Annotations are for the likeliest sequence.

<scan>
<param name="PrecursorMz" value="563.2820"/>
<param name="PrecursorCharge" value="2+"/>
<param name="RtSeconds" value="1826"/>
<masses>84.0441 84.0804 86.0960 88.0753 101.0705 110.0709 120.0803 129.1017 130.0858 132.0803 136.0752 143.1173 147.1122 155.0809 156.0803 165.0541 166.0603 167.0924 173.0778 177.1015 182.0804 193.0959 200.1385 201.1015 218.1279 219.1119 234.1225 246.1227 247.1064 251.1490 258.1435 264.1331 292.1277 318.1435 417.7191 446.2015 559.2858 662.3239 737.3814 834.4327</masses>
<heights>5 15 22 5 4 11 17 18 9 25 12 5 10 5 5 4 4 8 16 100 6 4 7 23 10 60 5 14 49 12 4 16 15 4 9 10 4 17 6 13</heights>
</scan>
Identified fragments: 147.1122 y_1, 737.3814 y_6, 834.4327 y_7, 417.7191 y_7²⁺, 292.1277 b_2, 446.2015 b_4, 129.1017 y_1-H2O, 130.0858 y_1-NH3, 258.1435 y_2-H2O, 177.1015 a_1, 264.1331 a_2, 155.0809 int(PG), 318.1435 int(PGY), 559.2858 int(PGYQI), 84.0441 imm(E-H2O), 84.0804 imm(K-NH3), 86.0960 imm(L/I), 101.0705 imm(Q), 120.0803 imm(F), 136.0752 imm(Y)
Interpretation: [Carbamidomethyl]-FSPGYQIEK, likely

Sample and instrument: Cleavage enzyme: trypsin. Fragmentation technique: HCD.